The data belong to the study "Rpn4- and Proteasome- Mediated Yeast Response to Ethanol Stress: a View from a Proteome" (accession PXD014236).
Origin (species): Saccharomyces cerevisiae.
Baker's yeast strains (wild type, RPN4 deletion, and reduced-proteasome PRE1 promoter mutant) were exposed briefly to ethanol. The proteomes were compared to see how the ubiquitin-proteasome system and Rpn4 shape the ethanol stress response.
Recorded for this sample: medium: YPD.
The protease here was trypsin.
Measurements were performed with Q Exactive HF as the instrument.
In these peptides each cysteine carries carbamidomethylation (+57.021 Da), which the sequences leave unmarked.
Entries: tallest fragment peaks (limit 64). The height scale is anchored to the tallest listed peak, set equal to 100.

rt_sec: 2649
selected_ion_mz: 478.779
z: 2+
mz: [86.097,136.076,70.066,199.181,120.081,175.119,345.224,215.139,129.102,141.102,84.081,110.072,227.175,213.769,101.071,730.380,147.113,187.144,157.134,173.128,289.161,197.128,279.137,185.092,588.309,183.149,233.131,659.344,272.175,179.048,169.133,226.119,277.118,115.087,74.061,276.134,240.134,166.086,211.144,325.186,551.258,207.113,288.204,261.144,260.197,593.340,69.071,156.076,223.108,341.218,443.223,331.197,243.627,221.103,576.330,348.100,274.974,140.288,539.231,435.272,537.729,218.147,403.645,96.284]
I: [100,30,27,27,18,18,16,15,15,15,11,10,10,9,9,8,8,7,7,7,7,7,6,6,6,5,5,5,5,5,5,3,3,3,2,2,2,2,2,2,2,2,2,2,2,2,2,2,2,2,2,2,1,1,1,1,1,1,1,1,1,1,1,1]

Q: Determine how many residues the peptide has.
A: 10 residues.

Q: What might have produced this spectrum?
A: LIAAGADGLR
How sure: 0.99

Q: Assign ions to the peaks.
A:
m/z 86.097: immonium L/I
m/z 175.119: y1
m/z 199.181: a2
m/z 227.175: b2
m/z 288.204: y2
m/z 345.224: y3
m/z 443.223: y4-NH3
m/z 588.309: y6
m/z 659.344: y7
m/z 730.380: y8

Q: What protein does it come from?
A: Putative inosine-5'-monophosphate dehydrogenase 1 (IMD1, P39567), residues 317 to 326; number of other genes with the same peptide: 3.

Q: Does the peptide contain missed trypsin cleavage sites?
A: Missed sites: 0.